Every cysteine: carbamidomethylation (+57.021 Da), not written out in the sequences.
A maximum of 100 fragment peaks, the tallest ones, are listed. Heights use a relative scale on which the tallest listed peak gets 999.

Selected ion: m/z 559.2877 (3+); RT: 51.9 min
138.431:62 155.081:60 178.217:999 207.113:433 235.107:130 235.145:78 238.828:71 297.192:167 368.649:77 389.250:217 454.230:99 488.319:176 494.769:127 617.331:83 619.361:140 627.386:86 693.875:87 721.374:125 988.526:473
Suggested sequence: AYGPGIEPTGNMVK(+114.04)K (0.85)
Modifications: a diglycine remnant of ubiquitin on K14 | Elemental formula: C73H118N20O23S | Monoisotopic mass: 1674.8399 Da | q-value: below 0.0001 | Source protein: Filamin-A (FLNA, P21333) | Neutral mass: 1674.841 Da
Identified fragments: 988.526 (y8) | 207.113 (a2) | 389.250 (y2) | 488.319 (y3) | 619.361 (y4) | 235.107 (b2) | 494.769 (y8²⁺) | 721.374 (y13²⁺) | 155.081 (internal GP)

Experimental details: This sample is of Homo sapiens origin. Recorded for this sample: strain: HEK293T; material: cells; genotype: mysterin wild type overexpression; extract: K-ε-GG ubiquitin remnant peptide enrichment. Proteolysis: trypsin. Fragmentation was carried out by HCD, with Orbitrap Fusion Lumos as the instrument.